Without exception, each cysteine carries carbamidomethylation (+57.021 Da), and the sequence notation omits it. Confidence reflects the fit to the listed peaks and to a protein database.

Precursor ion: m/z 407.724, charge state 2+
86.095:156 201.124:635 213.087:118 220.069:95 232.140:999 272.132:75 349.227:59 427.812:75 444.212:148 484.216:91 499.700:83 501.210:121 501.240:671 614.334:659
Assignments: 232.140 [y2], 444.212 [y4], 501.240 [y5], 614.334 [y6], 201.124 [b2], 484.216 [y5-17], 213.087 [internal PD], 86.095 [imm(L/I)]
Rank 1: TVIGPDGR
Reliability: 99%
Other possibilities: none close
Calculated mass: 813.4345 Da | Stretches of unproven order: T1-V2, P5-D6, G7-R8

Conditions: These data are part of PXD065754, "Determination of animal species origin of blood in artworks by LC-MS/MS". Experimental condition: extract: tryptic peptide digest. Protein digestion was performed with trypsin. Recorded on timsTOF HT.